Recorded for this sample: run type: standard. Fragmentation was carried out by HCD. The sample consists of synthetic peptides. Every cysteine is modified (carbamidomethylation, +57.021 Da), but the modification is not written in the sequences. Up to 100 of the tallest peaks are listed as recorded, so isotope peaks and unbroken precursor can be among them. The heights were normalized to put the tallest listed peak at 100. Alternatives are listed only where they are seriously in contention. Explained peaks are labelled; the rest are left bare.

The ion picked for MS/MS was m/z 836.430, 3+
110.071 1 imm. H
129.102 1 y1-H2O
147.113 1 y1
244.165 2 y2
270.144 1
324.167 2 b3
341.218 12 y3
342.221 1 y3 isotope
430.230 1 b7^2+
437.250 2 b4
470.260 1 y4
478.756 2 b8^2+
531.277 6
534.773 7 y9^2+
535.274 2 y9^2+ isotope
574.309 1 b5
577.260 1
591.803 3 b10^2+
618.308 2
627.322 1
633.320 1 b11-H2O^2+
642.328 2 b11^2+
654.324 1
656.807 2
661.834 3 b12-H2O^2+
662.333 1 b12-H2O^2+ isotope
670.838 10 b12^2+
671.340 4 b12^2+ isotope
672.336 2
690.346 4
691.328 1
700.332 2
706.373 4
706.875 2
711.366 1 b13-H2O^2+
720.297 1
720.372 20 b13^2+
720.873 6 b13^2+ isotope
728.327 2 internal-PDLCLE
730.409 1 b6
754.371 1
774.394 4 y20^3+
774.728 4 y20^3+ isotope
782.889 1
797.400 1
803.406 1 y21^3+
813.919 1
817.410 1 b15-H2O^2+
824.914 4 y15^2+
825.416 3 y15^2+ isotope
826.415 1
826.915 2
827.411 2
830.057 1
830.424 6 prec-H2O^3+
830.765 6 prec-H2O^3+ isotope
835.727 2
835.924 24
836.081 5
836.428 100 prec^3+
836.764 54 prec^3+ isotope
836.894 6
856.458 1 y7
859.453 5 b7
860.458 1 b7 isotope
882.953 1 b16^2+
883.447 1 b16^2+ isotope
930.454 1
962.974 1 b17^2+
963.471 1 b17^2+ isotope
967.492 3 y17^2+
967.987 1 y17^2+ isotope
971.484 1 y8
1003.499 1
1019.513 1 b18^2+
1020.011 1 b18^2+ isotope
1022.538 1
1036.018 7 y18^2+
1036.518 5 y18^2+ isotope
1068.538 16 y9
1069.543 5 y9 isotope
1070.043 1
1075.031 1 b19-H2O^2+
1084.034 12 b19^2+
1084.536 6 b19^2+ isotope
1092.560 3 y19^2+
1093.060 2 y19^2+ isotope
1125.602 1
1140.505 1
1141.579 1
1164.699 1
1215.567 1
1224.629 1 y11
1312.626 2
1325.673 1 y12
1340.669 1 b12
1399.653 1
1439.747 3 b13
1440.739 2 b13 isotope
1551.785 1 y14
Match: VSHLHREPPETGVPDLCLEPPK [0.99]
PTMs: only the fixed ones; Elemental formula: C110H175N31O34S; Calculated monoisotopic mass: 2506.2638 Da; Matched intensity: 80%; Cleavages seen: 20 of 21; Measured neutral mass: 2506.268 Da; Residues whose order the peaks leave open: P9-E10